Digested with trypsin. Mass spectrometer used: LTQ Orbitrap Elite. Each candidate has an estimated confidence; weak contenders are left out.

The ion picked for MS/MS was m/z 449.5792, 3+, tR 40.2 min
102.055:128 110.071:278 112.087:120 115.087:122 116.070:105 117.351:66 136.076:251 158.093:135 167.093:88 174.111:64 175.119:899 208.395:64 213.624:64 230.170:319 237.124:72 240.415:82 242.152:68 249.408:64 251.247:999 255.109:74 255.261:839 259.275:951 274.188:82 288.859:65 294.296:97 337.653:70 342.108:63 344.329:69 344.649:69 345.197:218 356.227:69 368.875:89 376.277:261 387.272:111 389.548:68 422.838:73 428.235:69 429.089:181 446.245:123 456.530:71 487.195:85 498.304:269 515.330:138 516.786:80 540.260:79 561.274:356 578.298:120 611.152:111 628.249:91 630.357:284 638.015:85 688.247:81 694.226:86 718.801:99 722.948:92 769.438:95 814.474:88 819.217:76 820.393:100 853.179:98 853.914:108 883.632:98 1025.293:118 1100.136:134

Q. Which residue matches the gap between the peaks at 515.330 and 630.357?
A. The residue mass of aspartate (D) is 115.027, which matches the gap of 115.027.

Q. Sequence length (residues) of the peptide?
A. Residue count: 9.

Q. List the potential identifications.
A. [TMT6plex]-ESDRDQLVR 0.99

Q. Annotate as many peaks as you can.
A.
mz,ion
102.055,immonium E
112.087,immonium R-NH3
158.093,y(1)-NH3
175.119,y(1)
230.170,whole tag
274.188,y(2)
387.272,y(3)
428.235,b(2)-H2O
446.245,b(2)
498.304,y(4)-NH3
515.330,y(4)
561.274,b(3)
578.298,b(8)-NH3(2+)
630.357,y(5)
769.438,y(6)-NH3

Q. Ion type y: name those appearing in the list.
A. y1, y2, y3, y4 and y5.